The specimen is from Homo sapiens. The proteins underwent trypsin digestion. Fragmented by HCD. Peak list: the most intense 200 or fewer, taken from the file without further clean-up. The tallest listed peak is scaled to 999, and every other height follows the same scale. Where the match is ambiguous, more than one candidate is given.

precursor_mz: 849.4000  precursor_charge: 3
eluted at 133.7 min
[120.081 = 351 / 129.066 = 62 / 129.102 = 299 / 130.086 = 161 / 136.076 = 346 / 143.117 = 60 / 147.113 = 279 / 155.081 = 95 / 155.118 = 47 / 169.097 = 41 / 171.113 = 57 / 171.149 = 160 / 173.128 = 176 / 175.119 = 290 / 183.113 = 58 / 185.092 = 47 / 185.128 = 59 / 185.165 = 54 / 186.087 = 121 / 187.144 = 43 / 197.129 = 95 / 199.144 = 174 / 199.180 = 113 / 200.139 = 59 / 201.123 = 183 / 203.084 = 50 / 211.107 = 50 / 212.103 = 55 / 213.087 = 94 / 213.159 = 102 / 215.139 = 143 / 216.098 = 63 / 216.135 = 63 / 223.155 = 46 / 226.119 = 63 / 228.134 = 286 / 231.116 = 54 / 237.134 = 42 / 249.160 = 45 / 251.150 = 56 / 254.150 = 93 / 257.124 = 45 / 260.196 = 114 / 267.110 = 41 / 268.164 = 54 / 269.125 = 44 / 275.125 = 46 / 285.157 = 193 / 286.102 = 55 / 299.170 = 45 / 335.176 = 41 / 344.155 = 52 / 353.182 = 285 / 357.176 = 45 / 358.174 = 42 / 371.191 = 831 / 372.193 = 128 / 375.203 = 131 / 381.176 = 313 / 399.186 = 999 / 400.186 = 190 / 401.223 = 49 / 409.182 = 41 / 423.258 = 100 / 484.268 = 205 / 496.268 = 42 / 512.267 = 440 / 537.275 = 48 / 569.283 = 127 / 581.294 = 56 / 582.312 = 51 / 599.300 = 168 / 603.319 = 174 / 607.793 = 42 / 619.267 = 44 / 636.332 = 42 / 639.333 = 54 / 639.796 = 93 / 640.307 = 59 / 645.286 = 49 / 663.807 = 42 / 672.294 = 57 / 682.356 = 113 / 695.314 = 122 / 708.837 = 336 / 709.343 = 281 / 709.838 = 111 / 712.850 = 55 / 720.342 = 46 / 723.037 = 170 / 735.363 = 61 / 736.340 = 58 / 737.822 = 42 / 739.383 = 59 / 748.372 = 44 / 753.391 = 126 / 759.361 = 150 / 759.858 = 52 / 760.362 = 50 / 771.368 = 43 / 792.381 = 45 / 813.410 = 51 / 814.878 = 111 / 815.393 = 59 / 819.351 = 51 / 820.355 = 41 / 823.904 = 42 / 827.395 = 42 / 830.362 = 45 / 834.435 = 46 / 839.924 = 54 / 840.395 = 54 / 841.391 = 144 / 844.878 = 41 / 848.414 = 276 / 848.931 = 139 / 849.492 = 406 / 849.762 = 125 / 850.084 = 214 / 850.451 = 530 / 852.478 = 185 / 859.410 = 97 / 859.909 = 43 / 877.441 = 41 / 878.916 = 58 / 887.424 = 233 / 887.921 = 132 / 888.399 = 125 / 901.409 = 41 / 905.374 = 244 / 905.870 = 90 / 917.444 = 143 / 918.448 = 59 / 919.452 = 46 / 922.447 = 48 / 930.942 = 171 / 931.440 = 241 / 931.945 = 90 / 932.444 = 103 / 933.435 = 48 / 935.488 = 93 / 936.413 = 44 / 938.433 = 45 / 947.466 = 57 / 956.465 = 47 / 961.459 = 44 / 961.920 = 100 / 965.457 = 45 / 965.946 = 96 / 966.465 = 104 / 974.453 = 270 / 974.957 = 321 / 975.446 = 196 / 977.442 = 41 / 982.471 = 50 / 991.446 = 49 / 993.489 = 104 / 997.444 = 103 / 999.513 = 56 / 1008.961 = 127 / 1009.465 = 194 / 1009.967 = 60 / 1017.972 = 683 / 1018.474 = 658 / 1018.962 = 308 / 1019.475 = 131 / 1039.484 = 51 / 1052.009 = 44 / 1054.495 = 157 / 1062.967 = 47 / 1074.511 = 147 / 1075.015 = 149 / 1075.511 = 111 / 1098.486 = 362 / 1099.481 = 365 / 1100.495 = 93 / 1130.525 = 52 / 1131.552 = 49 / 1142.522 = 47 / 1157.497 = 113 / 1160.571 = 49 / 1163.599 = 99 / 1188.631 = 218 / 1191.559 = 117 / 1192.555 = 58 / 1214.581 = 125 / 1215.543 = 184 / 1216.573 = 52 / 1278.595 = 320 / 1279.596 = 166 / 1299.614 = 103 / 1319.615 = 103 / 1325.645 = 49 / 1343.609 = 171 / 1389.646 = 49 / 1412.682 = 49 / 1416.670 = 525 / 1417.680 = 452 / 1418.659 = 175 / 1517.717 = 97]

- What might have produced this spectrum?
  (pyro)-QSSLLSSSGAQTPGAHHFMSEYLK, probability 99%

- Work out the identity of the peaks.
  147.11 is y1; 260.20 is y2; 423.26 is y3; 639.33 is y5; 917.44 is y7; 1054.50 is y8; 1191.56 is y9; 1319.62 is y11; 1416.67 is y12; 708.84 is y12²⁺; 1517.72 is y13; 759.36 is y13²⁺; 887.42 is y16²⁺; 930.94 is y17²⁺; 974.45 is y18²⁺; 1017.97 is y19²⁺; 1074.51 is y20²⁺; 286.10 is b3; 399.19 is b4; 512.27 is b5; 599.30 is b6; 1130.53 is b12; 129.10 is y1-H2O; 130.09 is y1-NH3; 814.88 is y14-NH3²⁺; 878.92 is y16-NH3²⁺; 965.46 is y18-H2O²⁺; 965.95 is y18-NH3²⁺; 1008.96 is y19-H2O²⁺; 1009.47 is y19-NH3²⁺; 381.18 is b4-H2O; 581.29 is b6-H2O; 371.19 is a4; 129.07 is internal GA; 155.08 is internal PG; 173.13 is internal SL-CO; 183.11 is internal SL-H2O; 201.12 is internal SL; 216.10 is internal SGA; 226.12 is internal PGA; 257.12 is internal GAQ; 275.13 is internal HH; 344.16 is internal SGAQ; 120.08 is imm. F; 136.08 is imm. Y; 372.19 is a4 M+1; 400.19 is b4 M+1; 709.34 is y12²⁺ M+1; 709.84 is y12²⁺ M+2; 759.86 is y13²⁺ M+1; 760.36 is y13²⁺ M+2; 887.92 is y16²⁺ M+1; 918.45 is y7 M+1; 919.45 is y7 M+2; 931.44 is y17²⁺ M+1; 931.95 is y17²⁺ M+2; 932.44 is y17²⁺ M+3; 974.96 is y18²⁺ M+1; 1009.97 is y19-NH3²⁺ M+1; 1018.47 is y19²⁺ M+1; 1075.02 is y20²⁺ M+1; 1075.51 is y20²⁺ M+2; 1192.56 is y9 M+1; 1417.68 is y12 M+1

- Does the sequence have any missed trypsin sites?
  None were missed.